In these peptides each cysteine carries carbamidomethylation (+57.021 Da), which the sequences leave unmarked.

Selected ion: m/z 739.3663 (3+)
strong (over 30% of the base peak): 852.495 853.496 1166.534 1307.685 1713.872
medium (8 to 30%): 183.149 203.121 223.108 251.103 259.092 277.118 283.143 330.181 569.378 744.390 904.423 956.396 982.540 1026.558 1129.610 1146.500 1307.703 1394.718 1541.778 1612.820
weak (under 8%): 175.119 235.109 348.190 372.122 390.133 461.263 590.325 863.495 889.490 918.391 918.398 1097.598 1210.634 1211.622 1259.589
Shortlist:
* EEMITAFSPPSHWLSSQIR (confidence 99%)
Mods: none | Chemical formula: C99H150N26O30S | Theoretical neutral mass: 2215.0732 Da | Error: +1.8 ppm | Explained intensity: 35% | Backbone bonds with an ion: 11 of 18 | Source protein: Aladin seven-bladed propeller domain-containing protein (NEMVEDRAFT_v1g183365, A7RYA9)
What each peak is: 175.119 = y1, 259.092 = b2, 372.122 = b3-H2O, 390.133 = b3, 590.325 = y5, 889.490 = y7, 1210.634 = y10, 1307.685 = y11, 1394.718 = y12, 1541.778 = y13, 1612.820 = y14, 1713.872 = y15

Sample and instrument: Sampled organism(s): Nematostella vectensis. Protein digestion was performed with trypsin. The mass spectrometer used for acquisition was Q Exactive. These are deconvoluted peaks, so an ion of higher charge, the precursor included, can appear at its 1+ m/z.